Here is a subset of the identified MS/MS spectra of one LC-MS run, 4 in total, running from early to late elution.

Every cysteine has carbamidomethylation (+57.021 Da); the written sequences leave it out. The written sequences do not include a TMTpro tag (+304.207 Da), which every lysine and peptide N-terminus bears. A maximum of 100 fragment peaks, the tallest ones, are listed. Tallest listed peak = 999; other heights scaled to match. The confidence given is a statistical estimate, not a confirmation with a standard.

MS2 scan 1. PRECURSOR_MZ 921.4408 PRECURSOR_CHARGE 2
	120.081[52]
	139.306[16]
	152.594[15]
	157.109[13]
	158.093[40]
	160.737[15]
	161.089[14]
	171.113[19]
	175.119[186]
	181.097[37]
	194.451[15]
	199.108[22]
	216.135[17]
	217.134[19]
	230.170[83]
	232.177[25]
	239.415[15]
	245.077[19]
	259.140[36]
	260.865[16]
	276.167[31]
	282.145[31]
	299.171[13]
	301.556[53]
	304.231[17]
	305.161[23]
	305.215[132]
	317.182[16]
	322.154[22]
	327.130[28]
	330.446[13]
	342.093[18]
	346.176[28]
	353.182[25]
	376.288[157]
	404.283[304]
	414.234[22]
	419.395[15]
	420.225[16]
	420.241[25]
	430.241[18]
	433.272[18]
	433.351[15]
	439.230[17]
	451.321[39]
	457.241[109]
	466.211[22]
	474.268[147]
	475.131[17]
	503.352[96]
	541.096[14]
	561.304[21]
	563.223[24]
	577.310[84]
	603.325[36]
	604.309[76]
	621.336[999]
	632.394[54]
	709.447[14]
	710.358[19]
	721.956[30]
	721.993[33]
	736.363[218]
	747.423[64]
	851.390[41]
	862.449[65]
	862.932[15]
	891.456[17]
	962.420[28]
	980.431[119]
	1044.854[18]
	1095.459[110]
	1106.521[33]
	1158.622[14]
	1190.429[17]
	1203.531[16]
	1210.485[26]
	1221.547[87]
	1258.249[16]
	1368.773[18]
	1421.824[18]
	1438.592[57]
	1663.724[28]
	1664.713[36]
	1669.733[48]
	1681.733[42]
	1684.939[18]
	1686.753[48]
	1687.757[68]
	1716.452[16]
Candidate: VVEDDEDDFPTTR
P(correct): 0.99
Mass error: +1.0 ppm; Share of listed intensity explained: 71%; Bond coverage: 11 of 12
Peaks accounted for: 175.119 -> y(1); 276.167 -> y(2); 474.268 -> y(4); 621.336 -> y(5); 736.363 -> y(6); 851.390 -> y(7); 980.431 -> y(8); 1095.459 -> y(9); 1210.485 -> y(10); 1438.592 -> y(12); 404.283 -> b(1); 503.352 -> b(2); 632.394 -> b(3); 747.423 -> b(4); 862.449 -> b(5); 1106.521 -> b(7); 1221.547 -> b(8); 157.109 -> y(1)-H2O; 158.093 -> y(1)-NH3; 259.140 -> y(2)-NH3; 457.241 -> y(4)-NH3; 603.325 -> y(5)-H2O; 604.309 -> y(5)-NH3; 962.420 -> y(8)-H2O; 1203.531 -> b(8)-H2O; 376.288 -> a(1); 171.113 -> int(PT-CO); 181.097 -> int(PT-H2O); 199.108 -> int(PT); 245.077 -> int(ED); 346.176 -> int(FPT); 475.131 -> int(DDED); 120.081 -> immonium F; 305.215 -> whole tag

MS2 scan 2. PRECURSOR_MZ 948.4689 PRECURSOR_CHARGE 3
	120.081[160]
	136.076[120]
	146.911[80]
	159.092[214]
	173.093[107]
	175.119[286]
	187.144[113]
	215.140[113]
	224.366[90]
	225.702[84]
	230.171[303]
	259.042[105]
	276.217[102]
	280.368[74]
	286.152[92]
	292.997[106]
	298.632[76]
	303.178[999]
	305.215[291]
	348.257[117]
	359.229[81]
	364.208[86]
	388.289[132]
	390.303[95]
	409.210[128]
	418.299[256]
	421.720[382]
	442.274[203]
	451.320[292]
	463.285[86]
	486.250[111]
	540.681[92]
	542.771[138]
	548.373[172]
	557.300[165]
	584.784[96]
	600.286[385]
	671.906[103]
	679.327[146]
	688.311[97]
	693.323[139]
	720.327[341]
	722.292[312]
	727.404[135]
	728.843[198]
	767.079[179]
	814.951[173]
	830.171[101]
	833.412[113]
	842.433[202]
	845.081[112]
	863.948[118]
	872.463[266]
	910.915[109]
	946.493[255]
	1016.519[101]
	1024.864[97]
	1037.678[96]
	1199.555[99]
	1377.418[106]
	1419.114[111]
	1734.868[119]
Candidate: HDGLDQNDWAIDNVLISGSADQR
P(correct): 0.99
Mass error: +1.5 ppm; Share of listed intensity explained: 46%; Bond coverage: 13 of 22
Peaks accounted for: 175.119 -> y(1); 303.178 -> y(2); 720.327 -> y(7); 833.412 -> y(8); 946.493 -> y(9); 442.274 -> b(1); 557.300 -> b(2); 727.404 -> b(4); 364.208 -> b(4) 2+; 842.433 -> b(5); 421.720 -> b(5) 2+; 542.771 -> b(7) 2+; 1199.555 -> b(8); 600.286 -> b(8) 2+; 693.323 -> b(9) 2+; 728.843 -> b(10) 2+; 286.152 -> y(2)-NH3; 159.092 -> immonium W; 305.215 -> whole tag

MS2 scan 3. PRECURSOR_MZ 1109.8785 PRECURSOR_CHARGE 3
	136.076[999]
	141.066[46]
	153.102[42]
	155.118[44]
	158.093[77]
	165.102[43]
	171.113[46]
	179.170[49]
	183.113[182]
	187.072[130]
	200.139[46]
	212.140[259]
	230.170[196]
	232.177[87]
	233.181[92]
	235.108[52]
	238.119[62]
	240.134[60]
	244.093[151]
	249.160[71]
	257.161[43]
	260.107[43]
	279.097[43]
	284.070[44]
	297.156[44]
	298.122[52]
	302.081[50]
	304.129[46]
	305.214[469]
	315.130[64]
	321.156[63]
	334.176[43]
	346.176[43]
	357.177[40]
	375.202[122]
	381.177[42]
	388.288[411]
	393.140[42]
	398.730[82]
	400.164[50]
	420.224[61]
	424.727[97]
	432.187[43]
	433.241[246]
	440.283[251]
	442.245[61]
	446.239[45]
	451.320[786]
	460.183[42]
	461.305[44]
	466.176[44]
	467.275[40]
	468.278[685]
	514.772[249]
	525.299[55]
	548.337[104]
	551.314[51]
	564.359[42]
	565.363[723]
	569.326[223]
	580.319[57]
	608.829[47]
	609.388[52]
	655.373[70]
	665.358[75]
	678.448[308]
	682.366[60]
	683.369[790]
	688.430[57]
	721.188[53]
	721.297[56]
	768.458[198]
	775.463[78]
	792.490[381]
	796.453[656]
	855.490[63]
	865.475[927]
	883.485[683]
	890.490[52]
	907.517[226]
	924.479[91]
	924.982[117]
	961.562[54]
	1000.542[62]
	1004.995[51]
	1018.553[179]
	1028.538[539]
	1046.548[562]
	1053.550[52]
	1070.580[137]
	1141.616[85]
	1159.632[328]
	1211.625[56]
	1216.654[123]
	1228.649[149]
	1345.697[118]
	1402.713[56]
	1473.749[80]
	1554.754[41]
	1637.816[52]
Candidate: YTNLSYIGEGAYGM(ox)VCSAYDNLNK
P(correct): 0.99
Mass error: +1.6 ppm; Share of listed intensity explained: 73%; Bond coverage: 19 of 23
Peaks accounted for: 451.320 -> y(1); 565.363 -> y(2); 678.448 -> y(3); 792.490 -> y(4); 907.517 -> y(5); 1070.580 -> y(6); 1141.616 -> y(7); 1228.649 -> y(8); 468.278 -> b(1); 569.326 -> b(2); 683.369 -> b(3); 796.453 -> b(4); 883.485 -> b(5); 1046.548 -> b(6); 1159.632 -> b(7); 1216.654 -> b(8); 1345.697 -> b(9); 1402.713 -> b(10); 1473.749 -> b(11); 548.337 -> y(2)-NH3; 775.463 -> y(4)-NH3; 890.490 -> y(5)-NH3; 1053.550 -> y(6)-NH3; 1211.625 -> y(8)-NH3; 551.314 -> b(2)-H2O; 665.358 -> b(3)-H2O; 865.475 -> b(5)-H2O; 1028.538 -> b(6)-H2O; 440.283 -> a(1); 655.373 -> a(3); 768.458 -> a(4); 855.490 -> a(5); 1018.553 -> a(6); 171.113 -> int(IG); 187.072 -> int(GE); 235.108 -> int(AY); 244.093 -> int(GEG); 260.107 -> int(VC); 279.097 -> int(YD); 315.130 -> int(GEGA); 334.176 -> int(YIG); 357.177 -> int(IGEG); 393.140 -> int(YDN); 136.076 -> immonium Y; 305.214 -> whole tag

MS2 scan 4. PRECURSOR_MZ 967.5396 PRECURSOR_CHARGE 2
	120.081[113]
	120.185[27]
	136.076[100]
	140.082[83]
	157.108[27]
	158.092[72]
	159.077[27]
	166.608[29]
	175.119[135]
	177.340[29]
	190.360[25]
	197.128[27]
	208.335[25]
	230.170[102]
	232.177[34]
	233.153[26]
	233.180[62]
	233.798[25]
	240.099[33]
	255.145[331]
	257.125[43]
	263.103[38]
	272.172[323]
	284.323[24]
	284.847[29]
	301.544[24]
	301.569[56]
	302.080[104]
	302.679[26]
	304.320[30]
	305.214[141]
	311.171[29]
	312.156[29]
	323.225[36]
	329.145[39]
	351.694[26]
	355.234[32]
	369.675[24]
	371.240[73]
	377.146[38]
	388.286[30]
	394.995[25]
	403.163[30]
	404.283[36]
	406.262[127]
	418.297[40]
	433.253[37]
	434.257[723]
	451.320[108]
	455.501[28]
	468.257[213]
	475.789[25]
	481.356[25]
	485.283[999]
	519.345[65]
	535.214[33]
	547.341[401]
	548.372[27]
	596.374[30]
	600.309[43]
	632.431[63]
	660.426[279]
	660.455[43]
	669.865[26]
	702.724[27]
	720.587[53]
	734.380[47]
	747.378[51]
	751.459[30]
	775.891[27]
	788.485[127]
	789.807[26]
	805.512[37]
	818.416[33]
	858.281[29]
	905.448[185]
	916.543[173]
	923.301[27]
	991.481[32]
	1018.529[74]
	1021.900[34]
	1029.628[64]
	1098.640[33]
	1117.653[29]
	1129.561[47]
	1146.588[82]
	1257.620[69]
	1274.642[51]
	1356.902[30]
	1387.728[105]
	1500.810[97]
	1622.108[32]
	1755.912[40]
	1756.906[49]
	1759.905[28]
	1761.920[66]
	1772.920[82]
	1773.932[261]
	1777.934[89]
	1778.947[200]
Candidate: ELLQQISAFDNVPR
P(correct): 0.99
Mass error: +2.7 ppm; Share of listed intensity explained: 66%; Bond coverage: 13 of 13
Peaks accounted for: 175.119 -> y(1); 272.172 -> y(2); 371.240 -> y(3); 485.283 -> y(4); 600.309 -> y(5); 747.378 -> y(6); 818.416 -> y(7); 905.448 -> y(8); 1018.529 -> y(9); 1146.588 -> y(10); 1274.642 -> y(11); 1387.728 -> y(12); 1500.810 -> y(13); 434.257 -> b(1); 547.341 -> b(2); 660.426 -> b(3); 788.485 -> b(4); 916.543 -> b(5); 1029.628 -> b(6); 157.108 -> y(1)-H2O; 158.092 -> y(1)-NH3; 255.145 -> y(2)-NH3; 468.257 -> y(4)-NH3; 1129.561 -> y(10)-NH3; 1257.620 -> y(11)-NH3; 1098.640 -> b(7)-H2O; 406.262 -> a(1); 519.345 -> a(2); 632.431 -> a(3); 159.077 -> int(SA); 197.128 -> int(VP); 257.125 -> int(QQ); 263.103 -> int(FD); 311.171 -> int(NVP); 329.145 -> int(DNV); 355.234 -> int(LLQ); 377.146 -> int(FDN); 120.081 -> immonium F; 305.214 -> whole tag

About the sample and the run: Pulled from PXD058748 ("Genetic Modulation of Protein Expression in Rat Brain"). The specimen is from Rattus norvegicus. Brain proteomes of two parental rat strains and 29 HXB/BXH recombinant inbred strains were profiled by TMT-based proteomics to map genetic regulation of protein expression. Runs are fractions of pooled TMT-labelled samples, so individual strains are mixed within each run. Sample conditions: material: whole brain. Proteolytic enzyme: trypsin. Spectra were recorded on Orbitrap Fusion using HCD fragmentation.